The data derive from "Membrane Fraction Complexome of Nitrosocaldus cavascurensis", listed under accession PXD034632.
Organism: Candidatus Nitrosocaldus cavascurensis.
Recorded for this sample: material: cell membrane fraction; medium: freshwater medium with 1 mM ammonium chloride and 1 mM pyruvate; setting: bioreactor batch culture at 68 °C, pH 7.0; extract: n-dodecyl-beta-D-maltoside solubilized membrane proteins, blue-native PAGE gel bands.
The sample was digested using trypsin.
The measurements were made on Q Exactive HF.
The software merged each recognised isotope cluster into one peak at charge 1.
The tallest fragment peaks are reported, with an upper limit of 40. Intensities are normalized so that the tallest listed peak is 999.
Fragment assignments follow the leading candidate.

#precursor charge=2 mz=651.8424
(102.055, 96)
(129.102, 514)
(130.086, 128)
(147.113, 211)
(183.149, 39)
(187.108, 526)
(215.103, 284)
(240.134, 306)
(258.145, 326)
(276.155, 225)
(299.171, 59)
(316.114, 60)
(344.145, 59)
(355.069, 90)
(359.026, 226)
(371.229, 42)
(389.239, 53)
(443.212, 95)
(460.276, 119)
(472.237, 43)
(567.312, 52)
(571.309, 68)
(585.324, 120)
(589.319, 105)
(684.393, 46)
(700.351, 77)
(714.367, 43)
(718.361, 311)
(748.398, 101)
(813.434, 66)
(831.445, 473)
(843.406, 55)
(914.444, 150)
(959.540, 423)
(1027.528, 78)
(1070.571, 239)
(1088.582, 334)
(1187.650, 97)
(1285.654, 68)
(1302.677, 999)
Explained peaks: 1302.677 (precursor); 187.108 (a2); 129.102 (y1-H2O); 831.445 (y7); 959.540 (y8); 1088.582 (y9); 258.145 (y2-H2O); 718.361 (y6); 215.103 (b2); 1070.571 (y9-H2O); 276.155 (y2); 147.113 (y1); 914.444 (b8); 130.086 (y1-NH3); 585.324 (b5); 460.276 (y4); 589.319 (y5); 1187.650 (y10); 102.055 (immonium E); 443.212 (IEEA internal); 1027.528 (b9); 700.351 (y6-H2O); 571.309 (y5-H2O); 813.434 (y7-H2O); 344.145 (b3); 843.406 (b7); 389.239 (y3); 567.312 (b5-H2O); 472.237 (b4); 714.367 (b6); 371.229 (y3-H2O)
Top hit: DVEKIEEAIEK
How sure: near certain
Share of listed intensity explained: 87% | Protein's organism: Candidatus Nitrosocaldus | Observed mass: 1301.670 Da | Specificity: one end was not made by the enzyme